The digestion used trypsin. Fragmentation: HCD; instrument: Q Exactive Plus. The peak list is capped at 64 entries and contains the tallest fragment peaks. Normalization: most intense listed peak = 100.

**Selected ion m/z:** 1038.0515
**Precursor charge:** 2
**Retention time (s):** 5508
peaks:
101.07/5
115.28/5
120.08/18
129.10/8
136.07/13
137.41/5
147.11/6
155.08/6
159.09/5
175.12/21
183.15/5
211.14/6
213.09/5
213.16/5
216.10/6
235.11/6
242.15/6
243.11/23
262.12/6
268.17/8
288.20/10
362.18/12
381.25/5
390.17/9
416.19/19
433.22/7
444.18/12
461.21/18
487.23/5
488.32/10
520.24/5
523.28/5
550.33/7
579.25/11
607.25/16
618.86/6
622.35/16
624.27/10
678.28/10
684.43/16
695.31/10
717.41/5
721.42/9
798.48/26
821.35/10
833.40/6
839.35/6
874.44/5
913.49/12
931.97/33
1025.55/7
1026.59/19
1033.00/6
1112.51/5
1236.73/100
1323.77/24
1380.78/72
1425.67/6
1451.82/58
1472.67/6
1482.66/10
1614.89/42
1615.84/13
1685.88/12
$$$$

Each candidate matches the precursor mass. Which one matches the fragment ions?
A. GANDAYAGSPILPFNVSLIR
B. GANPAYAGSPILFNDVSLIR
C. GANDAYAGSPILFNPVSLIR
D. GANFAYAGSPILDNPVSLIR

It's D: GANFAYAGSPILDNPVSLIR.

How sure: near certain
Ions assigned:
1236.73  y11+
1380.78  y13+
1451.82  y14+
1614.89  y15+
798.48  y7+
1323.77  y12+
243.11  b3+
175.12  y1+
1026.59  y9+
120.08  Imm-F
461.21  b5+
684.43  y6+
607.25  b6-NH3+
136.07  Imm-Y
913.49  y8+
362.18  a4+
444.18  b5-NH3+
678.28  b7-NH3+
695.31  b7+
288.20  y2+
624.27  b6+
821.35  b9-H2O+
488.32  y4+
390.17  b4+
433.22  a5+
211.14  int PI
839.35  b9+
262.12  int NF
216.10  int AGS
618.86  y11++
235.11  int AY
183.15  int PI-CO
717.41  y14-H2O++
101.07  a2+